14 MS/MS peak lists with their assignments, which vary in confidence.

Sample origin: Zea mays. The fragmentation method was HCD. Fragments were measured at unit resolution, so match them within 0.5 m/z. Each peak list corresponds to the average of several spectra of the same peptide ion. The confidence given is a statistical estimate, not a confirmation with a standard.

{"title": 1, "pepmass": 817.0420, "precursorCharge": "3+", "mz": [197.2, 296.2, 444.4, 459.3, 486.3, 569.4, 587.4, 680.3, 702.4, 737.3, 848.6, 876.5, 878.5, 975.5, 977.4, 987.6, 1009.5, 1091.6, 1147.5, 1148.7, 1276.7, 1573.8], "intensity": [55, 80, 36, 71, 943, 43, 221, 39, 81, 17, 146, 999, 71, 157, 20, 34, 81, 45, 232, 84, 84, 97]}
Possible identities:
1) RDVDPPPVPEAEGDVSSDEPGER	probable
Monoisotopic mass: 2448.1041 Da; Bond coverage: 6 of 22
Peak labels: 486.3 [b4], 569.4 [y5-H2O], 587.4 [y5 or b11²⁺], 702.4 [y6], 848.6 [a8], 876.5 [b8 or y8], 975.5 [y9], 987.6 [b19-H2O²⁺], 1147.5 [y11], 1148.7 [y11 iso1], 1276.7 [y12], 1573.8 [y15]

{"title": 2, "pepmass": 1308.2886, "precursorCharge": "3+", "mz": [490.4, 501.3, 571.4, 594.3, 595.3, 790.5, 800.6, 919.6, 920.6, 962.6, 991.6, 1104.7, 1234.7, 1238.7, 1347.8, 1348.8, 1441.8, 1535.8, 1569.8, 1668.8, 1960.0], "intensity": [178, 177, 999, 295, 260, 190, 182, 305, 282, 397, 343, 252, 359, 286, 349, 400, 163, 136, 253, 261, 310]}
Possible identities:
1) LVTVEEGFPQHGIGAEIC[Carbamidomethyl]MSVVEDSFEYLDAPVER	uncertain
Peak labels: 571.4 [y5], 962.6 [y8], 1238.7 [y10], 1535.8 [b15], 1569.8 [y13], 1668.8 [y14]

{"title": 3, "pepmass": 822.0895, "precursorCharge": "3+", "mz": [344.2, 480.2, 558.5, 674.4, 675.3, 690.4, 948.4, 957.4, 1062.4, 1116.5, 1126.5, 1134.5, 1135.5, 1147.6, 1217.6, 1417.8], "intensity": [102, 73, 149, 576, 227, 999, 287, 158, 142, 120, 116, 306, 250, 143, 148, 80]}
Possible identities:
1) PADQM[Oxidation]FEIVSLADDLLPHIPAR	uncertain
Peak labels: 690.4 [y6], 948.4 [b8], 1116.5 [b10-H2O], 1134.5 [b10], 1135.5 [b10 iso1], 1217.6 [y11], 1417.8 [y13]

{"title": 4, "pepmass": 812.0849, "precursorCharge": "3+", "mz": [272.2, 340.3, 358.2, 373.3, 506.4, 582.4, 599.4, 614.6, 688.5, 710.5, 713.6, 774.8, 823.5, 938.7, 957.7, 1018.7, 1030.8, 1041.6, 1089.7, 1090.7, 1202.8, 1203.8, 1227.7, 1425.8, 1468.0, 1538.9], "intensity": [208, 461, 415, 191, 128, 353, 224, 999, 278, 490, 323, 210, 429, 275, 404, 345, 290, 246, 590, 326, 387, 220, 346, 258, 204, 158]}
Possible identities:
1) NSSSFPEAFHQIAFADVVILNK	uncertain
Peak labels: 272.2 [b3-NH3], 358.2 [b4-H2O], 506.4 [b5-NH3], 1018.7 [y9], 1089.7 [y10], 1090.7 [y10 iso1], 1202.8 [y11], 1203.8 [y11 iso1], 1468.0 [y13]

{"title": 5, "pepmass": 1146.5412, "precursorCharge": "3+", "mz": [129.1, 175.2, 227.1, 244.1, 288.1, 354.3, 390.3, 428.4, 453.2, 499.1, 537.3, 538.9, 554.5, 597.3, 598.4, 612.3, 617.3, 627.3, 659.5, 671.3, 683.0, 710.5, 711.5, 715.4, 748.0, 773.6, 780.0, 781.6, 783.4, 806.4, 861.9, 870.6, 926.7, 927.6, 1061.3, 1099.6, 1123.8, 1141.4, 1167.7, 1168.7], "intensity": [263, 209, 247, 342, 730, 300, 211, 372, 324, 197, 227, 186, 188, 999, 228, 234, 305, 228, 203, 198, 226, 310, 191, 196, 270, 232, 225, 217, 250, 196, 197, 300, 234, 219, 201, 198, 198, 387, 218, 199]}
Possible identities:
1) QNQVTQTSNDQPQDDGDIDPEFLAALPPDIR	uncertain
Peak labels: 175.2 [y1], 288.1 [y2], 354.3 [b3-NH3], 453.2 [b4-NH3], 597.3 [y5], 598.4 [y5 iso1], 671.3 [a6 or b12²⁺], 710.5 [y6], 781.6 [y7], 783.4 [b7-NH3]

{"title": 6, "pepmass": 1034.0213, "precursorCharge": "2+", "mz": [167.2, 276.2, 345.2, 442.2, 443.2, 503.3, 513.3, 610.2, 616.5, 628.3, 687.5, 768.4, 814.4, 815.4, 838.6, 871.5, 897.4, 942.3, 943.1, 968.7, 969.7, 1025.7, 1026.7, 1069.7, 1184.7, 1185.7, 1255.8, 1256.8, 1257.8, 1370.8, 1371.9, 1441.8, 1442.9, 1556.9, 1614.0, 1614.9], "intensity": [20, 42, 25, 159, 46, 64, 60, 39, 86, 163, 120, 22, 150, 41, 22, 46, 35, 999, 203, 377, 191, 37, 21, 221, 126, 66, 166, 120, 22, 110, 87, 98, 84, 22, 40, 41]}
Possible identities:
1) LAPGDGDADADTPALALQVTR	secure
Monoisotopic mass: 2066.0280 Da; Bond coverage: 14 of 20
Peak labels: 167.2 [b2-H2O], 276.2 [y2], 503.3 [y4], 616.5 [y5], 628.3 [y12²⁺], 687.5 [y6], 871.5 [y8], 942.3 [y19²⁺], 968.7 [y9], 969.7 [y9 iso1], 1069.7 [y10], 1184.7 [y11], 1185.7 [y11 iso1], 1255.8 [y12], 1256.8 [y12 iso1], 1370.8 [y13], 1371.9 [y13 iso1], 1441.8 [y14], 1442.9 [y14 iso1], 1556.9 [y15], 1614.0 [y16], 1614.9 [y16 iso1]

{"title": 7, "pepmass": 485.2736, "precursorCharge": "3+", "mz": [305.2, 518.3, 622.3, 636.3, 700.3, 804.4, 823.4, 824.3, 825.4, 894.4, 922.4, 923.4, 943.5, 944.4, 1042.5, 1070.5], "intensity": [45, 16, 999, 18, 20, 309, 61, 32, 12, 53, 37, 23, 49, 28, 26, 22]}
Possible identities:
1) PLPWRPATNVFR	probable
Monoisotopic mass: 1452.7990 Da; Bond coverage: 3 of 11; Source protein: Methylenetetrahydrofolate reductase (NADH) 1 (Q9SE94)
Peak labels: 305.2 [y2-NH3], 622.3 [y10²⁺], 636.3 [y5], 804.4 [y7], 943.5 [y8-NH3], 944.4 [y8-NH3 iso1]

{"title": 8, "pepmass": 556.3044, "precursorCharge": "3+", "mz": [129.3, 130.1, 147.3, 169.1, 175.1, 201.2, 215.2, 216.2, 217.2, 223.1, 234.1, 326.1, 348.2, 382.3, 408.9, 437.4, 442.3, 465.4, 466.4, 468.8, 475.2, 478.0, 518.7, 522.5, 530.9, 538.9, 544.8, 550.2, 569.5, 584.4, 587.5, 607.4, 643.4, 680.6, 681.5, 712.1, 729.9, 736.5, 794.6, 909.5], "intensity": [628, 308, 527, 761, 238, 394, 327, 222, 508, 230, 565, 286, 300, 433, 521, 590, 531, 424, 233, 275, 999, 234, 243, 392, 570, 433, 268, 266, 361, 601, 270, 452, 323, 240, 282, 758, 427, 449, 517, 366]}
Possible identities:
1) LMHLEGLHELFLSK	secure
Monoisotopic mass: 1665.8912 Da; Bond coverage: 11 of 13
Peak labels: 147.3 [y1], 217.2 [a2], 234.1 [y2], 382.3 [b3], 437.4 [y7²⁺], 475.2 [y12³⁺], 518.7 [y13³⁺], 522.5 [y9²⁺], 530.9 [b9²⁺], 587.5 [b10²⁺], 607.4 [y5], 643.4 [y11²⁺], 681.5 [b6], 712.1 [y12²⁺], 736.5 [y6], 794.6 [b7]

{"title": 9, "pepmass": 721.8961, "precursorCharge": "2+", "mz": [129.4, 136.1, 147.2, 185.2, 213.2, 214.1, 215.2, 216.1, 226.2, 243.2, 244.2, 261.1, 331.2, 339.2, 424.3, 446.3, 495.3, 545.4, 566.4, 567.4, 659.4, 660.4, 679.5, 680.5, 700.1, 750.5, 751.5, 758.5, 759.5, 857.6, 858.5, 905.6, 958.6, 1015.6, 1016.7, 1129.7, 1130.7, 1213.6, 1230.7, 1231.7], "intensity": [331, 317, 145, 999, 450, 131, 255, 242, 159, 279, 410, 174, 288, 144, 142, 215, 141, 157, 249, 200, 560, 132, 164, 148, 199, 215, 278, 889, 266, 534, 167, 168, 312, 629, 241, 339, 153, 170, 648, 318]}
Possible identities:
1) LVTNGTVVNVDSPK	secure
Monoisotopic mass: 1441.7777 Da; Bond coverage: 12 of 13
Peak labels: 147.2 [y1], 185.2 [a2], 213.2 [b2], 226.2 [y2-H2O], 244.2 [y2], 331.2 [y3], 446.3 [y4], 545.4 [y5], 659.4 [y6], 660.4 [y6 iso1], 758.5 [y7], 759.5 [y7 iso1], 857.6 [y8], 858.5 [y8 iso1], 958.6 [y9], 1015.6 [y10], 1016.7 [y10 iso1], 1129.7 [y11], 1130.7 [y11 iso1], 1213.6 [y12-NH3], 1230.7 [y12], 1231.7 [y12 iso1]

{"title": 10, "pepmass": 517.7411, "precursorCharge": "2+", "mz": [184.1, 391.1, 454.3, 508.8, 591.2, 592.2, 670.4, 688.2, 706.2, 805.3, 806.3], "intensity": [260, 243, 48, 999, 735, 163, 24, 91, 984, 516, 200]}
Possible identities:
1) QTVDAEESR	secure
Monoisotopic mass: 1033.4676 Da; Bond coverage: 4 of 8
Peak labels: 391.1 [y3], 508.8 [precursor-H2O²⁺], 591.2 [y5], 592.2 [y5 iso1], 688.2 [y6-H2O], 706.2 [y6], 805.3 [y7], 806.3 [y7 iso1]

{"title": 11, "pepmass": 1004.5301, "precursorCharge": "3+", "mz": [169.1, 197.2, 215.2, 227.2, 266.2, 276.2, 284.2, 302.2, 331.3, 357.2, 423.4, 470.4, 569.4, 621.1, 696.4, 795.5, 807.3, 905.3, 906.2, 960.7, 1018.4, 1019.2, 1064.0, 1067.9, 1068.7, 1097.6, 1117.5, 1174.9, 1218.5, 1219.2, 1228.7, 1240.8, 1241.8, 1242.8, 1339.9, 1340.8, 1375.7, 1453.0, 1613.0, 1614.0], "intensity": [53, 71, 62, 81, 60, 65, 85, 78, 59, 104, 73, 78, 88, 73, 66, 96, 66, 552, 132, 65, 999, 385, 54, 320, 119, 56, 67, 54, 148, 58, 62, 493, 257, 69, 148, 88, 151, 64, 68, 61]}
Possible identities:
1) LTSFQSDVVPEPVC[Carbamidomethyl]IVPVIERGEEALK	secure
Monoisotopic mass: 3010.5685 Da; Bond coverage: 12 of 26
Peak labels: 197.2 [b2-H2O], 215.2 [b2], 284.2 [b3-H2O], 302.2 [b3], 331.3 [y3], 621.1 [y11²⁺], 807.3 [y14²⁺], 905.3 [y16²⁺], 1018.4 [y18²⁺], 1067.9 [y19²⁺], 1117.5 [y20²⁺], 1218.5 [y22²⁺], 1240.8 [y11], 1241.8 [y11 iso1], 1339.9 [y12], 1340.8 [y12 iso1], 1453.0 [y13], 1613.0 [y14], 1614.0 [y14 iso1]

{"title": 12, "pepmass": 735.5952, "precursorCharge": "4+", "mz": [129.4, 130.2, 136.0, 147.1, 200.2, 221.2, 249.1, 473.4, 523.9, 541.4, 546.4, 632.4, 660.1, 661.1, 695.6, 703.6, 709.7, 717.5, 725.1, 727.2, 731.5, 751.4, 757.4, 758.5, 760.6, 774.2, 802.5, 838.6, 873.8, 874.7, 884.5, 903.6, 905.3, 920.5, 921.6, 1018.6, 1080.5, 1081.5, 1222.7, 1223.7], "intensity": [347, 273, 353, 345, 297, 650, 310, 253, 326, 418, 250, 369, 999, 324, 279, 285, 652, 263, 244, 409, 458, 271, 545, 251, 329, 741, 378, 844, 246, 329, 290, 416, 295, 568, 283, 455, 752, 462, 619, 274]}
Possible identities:
1) NLHDALSGHTSANVEEAIC[Carbamidomethyl]YSEHSAVK	secure
Monoisotopic mass: 2938.3515 Da; Bond coverage: 12 of 26
Peak labels: 136.0 [imm. Y], 147.1 [y1], 200.2 [a2], 473.4 [b9²⁺ or b14³⁺], 523.9 [b10²⁺], 541.4 [y5], 660.1 [b13²⁺], 709.7 [b14²⁺], 731.5 [precursor-H2O⁴⁺], 751.4 [b7], 757.4 [y7], 758.5 [y7 iso1], 774.2 [b15²⁺], 838.6 [b16²⁺], 873.8 [b17²⁺], 920.5 [y8], 921.6 [y8 iso1], 1080.5 [y9], 1081.5 [y9 iso1]

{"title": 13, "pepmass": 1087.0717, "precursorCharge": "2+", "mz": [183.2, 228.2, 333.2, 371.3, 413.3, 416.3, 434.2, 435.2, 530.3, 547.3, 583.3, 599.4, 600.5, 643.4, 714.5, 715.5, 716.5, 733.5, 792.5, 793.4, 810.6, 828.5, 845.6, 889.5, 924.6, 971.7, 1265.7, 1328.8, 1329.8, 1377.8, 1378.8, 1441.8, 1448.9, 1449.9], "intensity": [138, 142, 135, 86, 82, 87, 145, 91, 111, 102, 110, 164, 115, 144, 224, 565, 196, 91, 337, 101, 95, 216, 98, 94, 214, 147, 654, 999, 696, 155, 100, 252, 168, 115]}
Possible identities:
1) NTFANLAIPLFSM[Oxidation]AEPVPPK	uncertain
Peak labels: 416.3 [b4-H2O], 434.2 [b4], 530.3 [b5-H2O], 643.4 [b6-H2O], 714.5 [b7-H2O], 715.5 [b7-NH3], 716.5 [b7-NH3 iso1], 828.5 [b8-NH3], 845.6 [b8], 924.6 [b9-H2O], 971.7 [y9], 1328.8 [y12], 1329.8 [y12 iso1], 1441.8 [y13]

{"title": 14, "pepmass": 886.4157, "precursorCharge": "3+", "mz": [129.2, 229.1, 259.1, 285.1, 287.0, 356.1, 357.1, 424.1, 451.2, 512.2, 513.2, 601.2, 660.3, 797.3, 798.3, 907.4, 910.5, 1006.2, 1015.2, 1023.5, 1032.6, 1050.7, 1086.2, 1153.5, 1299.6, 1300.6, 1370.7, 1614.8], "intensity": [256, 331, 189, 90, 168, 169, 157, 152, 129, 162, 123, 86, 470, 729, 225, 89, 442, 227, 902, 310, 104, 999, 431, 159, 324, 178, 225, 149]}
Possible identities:
1) LDGGGSAAEEGVEDAFELLHEINER	probable
Monoisotopic mass: 2656.2253 Da; Bond coverage: 11 of 24
Peak labels: 229.1 [b2], 287.0 [y2-NH3], 512.2 [y8²⁺], 601.2 [a8], 660.3 [y5], 797.3 [y6], 798.3 [y6 iso1], 910.5 [y7], 1006.2 [y17-H2O²⁺], 1015.2 [y17²⁺], 1023.5 [y8], 1050.7 [y18²⁺], 1086.2 [y19²⁺], 1299.6 [y10], 1300.6 [y10 iso1], 1370.7 [y11], 1614.8 [y13]